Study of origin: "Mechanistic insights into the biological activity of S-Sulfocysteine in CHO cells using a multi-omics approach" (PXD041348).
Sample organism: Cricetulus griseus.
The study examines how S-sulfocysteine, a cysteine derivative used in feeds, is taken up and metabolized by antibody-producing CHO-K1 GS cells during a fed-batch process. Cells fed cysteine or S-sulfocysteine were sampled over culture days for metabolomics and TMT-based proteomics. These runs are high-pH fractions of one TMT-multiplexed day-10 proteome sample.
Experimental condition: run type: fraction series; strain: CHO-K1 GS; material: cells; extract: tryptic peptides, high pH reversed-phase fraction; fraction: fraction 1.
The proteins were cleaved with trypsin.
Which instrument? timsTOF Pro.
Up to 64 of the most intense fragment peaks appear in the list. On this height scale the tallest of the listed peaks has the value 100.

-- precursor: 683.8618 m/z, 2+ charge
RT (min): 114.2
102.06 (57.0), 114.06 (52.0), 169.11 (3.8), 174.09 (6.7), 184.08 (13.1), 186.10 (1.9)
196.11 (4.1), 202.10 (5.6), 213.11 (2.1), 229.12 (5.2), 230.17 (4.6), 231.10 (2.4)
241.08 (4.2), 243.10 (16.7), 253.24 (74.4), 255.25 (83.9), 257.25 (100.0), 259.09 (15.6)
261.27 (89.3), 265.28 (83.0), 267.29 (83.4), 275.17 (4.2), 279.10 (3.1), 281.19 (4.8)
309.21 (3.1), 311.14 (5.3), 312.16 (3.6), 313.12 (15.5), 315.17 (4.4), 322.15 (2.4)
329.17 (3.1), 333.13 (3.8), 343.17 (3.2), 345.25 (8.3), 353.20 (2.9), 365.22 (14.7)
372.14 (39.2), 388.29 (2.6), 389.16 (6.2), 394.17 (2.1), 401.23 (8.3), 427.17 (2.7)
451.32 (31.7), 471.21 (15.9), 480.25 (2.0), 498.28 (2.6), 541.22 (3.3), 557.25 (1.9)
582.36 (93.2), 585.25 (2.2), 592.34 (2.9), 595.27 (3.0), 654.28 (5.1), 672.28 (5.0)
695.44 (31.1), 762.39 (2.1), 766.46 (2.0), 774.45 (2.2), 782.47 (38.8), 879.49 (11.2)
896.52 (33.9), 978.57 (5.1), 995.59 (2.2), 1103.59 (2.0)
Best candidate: (ac)-AEEVNSLMK(tmtpro) (prob. 0.99)
Formula: C52[13C]7H100N12[15N]2O20S | Monoisotopic mass: 1365.7135 Da | Mass error: -3.2 ppm | Intensity explained: 38% | Cleavages seen: 8 of 8 | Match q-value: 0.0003 | Observed mass: 1365.709 Da | Stretches of unproven order: none
Fragment annotation:
m/z 102.06: imm. E
m/z 114.06: b1+
m/z 243.10: b2+
m/z 372.14: b3+
m/z 451.32: y1+
m/z 471.21: b4+
m/z 582.36: y2+
m/z 585.25: b5+
m/z 654.28: b6-H2O+
m/z 672.28: b6+
m/z 695.44: y3+
m/z 782.47: y4+
m/z 879.49: y5-NH3+
m/z 896.52: y5+
m/z 978.57: y6-NH3+
m/z 995.59: y6+